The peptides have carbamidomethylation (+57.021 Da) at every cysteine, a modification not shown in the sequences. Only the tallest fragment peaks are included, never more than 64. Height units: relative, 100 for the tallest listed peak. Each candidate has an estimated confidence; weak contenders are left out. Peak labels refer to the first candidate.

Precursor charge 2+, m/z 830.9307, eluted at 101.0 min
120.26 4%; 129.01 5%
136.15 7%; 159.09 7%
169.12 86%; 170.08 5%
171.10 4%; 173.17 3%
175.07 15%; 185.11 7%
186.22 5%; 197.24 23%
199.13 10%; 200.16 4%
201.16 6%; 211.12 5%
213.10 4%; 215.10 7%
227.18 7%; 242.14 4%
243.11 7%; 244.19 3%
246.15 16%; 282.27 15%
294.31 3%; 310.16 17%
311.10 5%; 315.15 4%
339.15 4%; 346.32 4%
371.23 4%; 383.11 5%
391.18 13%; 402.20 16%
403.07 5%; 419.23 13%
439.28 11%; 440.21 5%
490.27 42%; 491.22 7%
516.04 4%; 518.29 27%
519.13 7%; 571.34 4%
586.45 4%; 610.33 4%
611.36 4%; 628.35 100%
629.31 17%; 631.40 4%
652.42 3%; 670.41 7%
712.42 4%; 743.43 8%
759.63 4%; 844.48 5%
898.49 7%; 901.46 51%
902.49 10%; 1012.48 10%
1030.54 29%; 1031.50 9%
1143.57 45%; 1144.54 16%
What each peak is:
175.07 y1
246.15 y2
294.31 a3
391.18 a4
402.20 y4 or b4-NH3
419.23 b4
490.27 a5
518.29 b5
519.13 b5 M+1
610.33 y6-H2O
611.36 y6-NH3
628.35 y6
629.31 y6 M+1
631.40 b6
670.41 y13++
743.43 b7-NH3 or y7
844.48 y8
901.46 y9
902.49 y9 M+1
1012.48 y10-H2O
1030.54 y10
1031.50 y10 M+1
1143.57 y11
1144.54 y11 M+1
Best hit: (pyro)-QPIPVLEGTDPEGVAR
Confidence in the match: confident
Elemental formula: C73H117N19O25
Error: +0.0 ppm
Matched intensity: 59%
Bonds covered: 9 of 15
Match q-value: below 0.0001
Protein: Transketolase (tkt, A0QWY0)
Residues: 553-568
Organism: Mycolicibacterium smegmatis
Measured neutral mass: 1659.847 Da

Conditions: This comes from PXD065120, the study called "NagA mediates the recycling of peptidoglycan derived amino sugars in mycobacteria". The sample derives from Mycolicibacterium smegmatis. The sample: material: whole cells; medium: Middlebrook 7H9; time: mid-exponential phase (OD600 0.8); genotype: wild type. Protease for the digest: trypsin. The mass spectrometer was Orbitrap Fusion. Fragment m/z values are accurate only to about 0.5.